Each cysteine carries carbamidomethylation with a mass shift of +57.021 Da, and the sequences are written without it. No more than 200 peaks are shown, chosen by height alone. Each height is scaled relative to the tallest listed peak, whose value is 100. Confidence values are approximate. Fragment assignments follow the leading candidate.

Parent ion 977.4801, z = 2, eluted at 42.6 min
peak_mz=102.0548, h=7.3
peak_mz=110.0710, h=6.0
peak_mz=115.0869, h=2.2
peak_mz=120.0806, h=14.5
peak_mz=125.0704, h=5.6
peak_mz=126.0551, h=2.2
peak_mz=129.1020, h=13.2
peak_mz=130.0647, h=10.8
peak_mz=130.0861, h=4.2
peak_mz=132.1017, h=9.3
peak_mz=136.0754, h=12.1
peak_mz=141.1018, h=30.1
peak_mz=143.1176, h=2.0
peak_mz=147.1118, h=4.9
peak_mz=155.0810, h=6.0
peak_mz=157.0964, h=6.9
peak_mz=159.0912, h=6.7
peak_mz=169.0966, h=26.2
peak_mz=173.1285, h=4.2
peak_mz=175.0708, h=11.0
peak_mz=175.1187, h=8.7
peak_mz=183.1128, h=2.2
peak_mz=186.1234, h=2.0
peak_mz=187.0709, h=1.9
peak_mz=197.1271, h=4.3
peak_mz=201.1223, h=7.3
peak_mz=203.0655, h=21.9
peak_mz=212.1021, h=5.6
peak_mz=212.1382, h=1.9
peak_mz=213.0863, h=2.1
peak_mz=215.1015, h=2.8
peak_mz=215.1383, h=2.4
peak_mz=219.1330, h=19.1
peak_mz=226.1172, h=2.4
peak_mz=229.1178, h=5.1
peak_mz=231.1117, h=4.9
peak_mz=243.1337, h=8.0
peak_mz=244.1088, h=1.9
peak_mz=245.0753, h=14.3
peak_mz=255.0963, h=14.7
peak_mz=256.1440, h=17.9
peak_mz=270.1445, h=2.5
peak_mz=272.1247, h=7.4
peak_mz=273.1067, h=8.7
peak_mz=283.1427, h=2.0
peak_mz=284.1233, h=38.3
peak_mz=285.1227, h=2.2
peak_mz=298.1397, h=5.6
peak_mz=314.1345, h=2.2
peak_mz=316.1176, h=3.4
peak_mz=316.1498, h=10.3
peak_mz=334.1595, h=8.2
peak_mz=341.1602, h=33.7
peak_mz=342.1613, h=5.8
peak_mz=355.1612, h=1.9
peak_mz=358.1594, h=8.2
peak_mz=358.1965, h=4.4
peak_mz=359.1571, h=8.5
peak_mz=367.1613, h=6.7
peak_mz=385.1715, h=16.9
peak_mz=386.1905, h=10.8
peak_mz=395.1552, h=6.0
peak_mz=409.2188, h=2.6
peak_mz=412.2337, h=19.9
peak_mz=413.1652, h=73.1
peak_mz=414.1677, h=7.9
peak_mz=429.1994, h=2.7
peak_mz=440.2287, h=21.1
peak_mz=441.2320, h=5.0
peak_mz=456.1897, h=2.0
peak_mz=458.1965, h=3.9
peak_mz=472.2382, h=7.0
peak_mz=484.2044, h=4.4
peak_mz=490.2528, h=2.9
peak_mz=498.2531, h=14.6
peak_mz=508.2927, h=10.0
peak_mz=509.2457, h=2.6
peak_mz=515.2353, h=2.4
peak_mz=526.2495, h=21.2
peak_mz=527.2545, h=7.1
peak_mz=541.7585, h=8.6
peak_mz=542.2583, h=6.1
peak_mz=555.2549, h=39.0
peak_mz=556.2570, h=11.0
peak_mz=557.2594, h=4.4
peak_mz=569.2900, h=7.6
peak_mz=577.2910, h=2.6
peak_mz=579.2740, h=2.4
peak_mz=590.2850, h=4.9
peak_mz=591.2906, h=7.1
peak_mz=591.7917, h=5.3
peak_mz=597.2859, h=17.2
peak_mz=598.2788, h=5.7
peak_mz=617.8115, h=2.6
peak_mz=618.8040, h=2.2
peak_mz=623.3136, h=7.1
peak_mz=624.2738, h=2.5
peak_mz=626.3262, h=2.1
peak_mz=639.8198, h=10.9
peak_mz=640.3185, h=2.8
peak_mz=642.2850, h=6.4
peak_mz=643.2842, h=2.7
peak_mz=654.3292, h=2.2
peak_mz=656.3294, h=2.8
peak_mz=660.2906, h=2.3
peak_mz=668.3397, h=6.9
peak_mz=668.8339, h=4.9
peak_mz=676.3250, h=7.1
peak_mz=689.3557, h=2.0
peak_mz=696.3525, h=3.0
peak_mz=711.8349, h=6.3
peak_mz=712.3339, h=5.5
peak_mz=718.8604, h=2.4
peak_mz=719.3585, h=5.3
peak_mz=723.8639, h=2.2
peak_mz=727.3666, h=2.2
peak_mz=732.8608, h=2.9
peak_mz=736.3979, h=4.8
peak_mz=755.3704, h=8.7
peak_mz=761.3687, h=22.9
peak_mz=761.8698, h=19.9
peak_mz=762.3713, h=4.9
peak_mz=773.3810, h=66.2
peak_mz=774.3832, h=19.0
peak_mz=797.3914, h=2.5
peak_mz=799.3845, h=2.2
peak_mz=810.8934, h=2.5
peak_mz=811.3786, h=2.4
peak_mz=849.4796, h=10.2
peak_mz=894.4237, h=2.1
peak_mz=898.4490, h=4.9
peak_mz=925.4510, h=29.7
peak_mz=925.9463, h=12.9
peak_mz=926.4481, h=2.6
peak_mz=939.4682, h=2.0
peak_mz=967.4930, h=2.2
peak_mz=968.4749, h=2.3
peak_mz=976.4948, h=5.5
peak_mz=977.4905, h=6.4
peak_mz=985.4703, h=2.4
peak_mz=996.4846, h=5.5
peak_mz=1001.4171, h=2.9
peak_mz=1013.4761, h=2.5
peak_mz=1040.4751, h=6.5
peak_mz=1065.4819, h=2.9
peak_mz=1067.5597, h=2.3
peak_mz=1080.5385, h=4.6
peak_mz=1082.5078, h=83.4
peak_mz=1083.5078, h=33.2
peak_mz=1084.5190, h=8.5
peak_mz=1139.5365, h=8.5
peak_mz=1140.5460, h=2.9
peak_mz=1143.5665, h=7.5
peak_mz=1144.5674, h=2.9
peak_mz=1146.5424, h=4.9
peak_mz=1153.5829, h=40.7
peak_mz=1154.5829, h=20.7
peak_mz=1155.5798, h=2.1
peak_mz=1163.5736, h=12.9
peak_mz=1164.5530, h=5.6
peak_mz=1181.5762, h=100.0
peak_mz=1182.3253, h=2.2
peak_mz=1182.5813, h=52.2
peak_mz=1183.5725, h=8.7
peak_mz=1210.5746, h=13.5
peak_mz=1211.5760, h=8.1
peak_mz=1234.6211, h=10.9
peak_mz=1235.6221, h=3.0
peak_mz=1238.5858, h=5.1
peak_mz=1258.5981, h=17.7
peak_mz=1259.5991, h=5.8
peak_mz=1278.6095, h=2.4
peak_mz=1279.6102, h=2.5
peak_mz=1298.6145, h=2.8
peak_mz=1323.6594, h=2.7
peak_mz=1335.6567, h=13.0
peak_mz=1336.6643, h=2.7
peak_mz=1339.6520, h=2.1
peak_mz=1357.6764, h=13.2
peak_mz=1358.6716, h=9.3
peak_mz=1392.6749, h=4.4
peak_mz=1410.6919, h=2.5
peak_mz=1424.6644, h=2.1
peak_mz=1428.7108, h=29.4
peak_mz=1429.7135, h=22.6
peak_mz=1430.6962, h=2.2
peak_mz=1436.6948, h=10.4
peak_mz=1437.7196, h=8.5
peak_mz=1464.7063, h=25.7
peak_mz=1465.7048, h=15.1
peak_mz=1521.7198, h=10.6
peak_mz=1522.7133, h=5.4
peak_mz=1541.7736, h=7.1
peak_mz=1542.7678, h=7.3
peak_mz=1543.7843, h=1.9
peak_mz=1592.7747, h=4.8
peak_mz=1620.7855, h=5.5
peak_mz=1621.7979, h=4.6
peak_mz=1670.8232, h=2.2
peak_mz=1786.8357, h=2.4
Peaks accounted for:
1181.5762 → b_11+
1082.5078 → b_10+
413.1652 → b_4+
773.3810 → y_7+
1182.5813 → b_11+ iso1
1153.5829 → a_11+
555.2549 → int. PWGVD
284.1233 → b_3+
341.1602 → int. PWG
1083.5078 → b_10+ iso1
141.1018 → a_2+
1428.7108 → y_13+
169.0966 → b_2+
1464.7063 → b_13+
761.3687 → b_14++
1429.7135 → y_13+ iso1
203.0655 → int. DS
526.2495 → b_5+
440.2287 → int. VPWG
1154.5829 → a_11+ iso1
761.8698 → b_14++ iso1
219.1330 → y_2+
774.3832 → y_7+ iso1
1258.5981 → y_11+
597.2859 → b_6+
385.1715 → a_4+
1465.7048 → b_13+ iso1
498.2531 → a_5+
245.0753 → int. DE
1357.6764 → y_12+
129.1020 → int. GV-CO
1163.5736 → b_11-H2O+
556.2570 → int. PWGVD iso1
175.0708 → int. DS-CO
639.8198 → b_12++
1521.7198 → b_14+
316.1498 → y_3-H2O+
1358.6716 → y_12+ iso1
132.1017 → y_1+
755.3704 → y_7-H2O+
541.7585 → b_10++
359.1571 → int. GVDS
1084.5190 → b_10+ iso2
334.1595 → y_3+
358.1594 → int. DEI
243.1337 → int. EI
414.1677 → b_4+ iso1
569.2900 → a_6+
1143.5665 → y_10+
272.1247 → int. GVD
201.1223 → y_2-H2O+
102.0548 → immonium E
591.2906 → b_11++
527.2545 → b_5+ iso1
676.3250 → y_6+
472.2382 → y_5-H2O+
157.0964 → int. GV
159.0912 → immonium W
642.2850 → int. PWGVDS
542.2583 → b_10++ iso1
395.1552 → b_4-H2O+
342.1613 → int. PWG iso1
1259.5991 → y_11+ iso1
1164.5530 → b_11-NH3+
1620.7855 → b_15+
1522.7133 → b_14+ iso1
591.7917 → b_11++ iso1
441.2320 → int. VPWG iso1
762.3713 → b_14++ iso2
1621.7979 → b_15+ iso1
557.2594 → int. PWGVD iso2
197.1271 → int. VP
696.3525 → b_7+
732.8608 → b_13++
490.2528 → y_5+
1144.5674 → y_10+ iso1
1065.4819 → b_10-NH3+
640.3185 → b_12++ iso1
215.1015 → int. VD
429.1994 → int. ADEI
643.2842 → int. PWGVDS iso1
1410.6919 → y_13-H2O+
811.3786 → b_8+
579.2740 → b_6-H2O+
215.1383 → int. EI-CO
968.4749 → parent-H2O++
1670.8232 → y_15+
1339.6520 → y_12-H2O+
1155.5798 → a_11+ iso2
187.0709 → int. AD
244.1088 → int. WG
Peptide call: PADEIAVDRDVPWGVDSL
Conf.: 0.99
Also possible: none close
Modifications: none; Elemental formula: C86H132N22O30; Theoretical neutral mass: 1952.9480 Da; Explained intensity: 70%; Organism: Homo sapiens; Precursor neutral mass: 1952.946 Da

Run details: Source species: Homo sapiens. Sample details: run type: fraction series; strain: MHCC97H; material: cells; health: hepatocellular carcinoma; method: Q Exactive, data-dependent LC-MS/MS. Fragmented using HCD.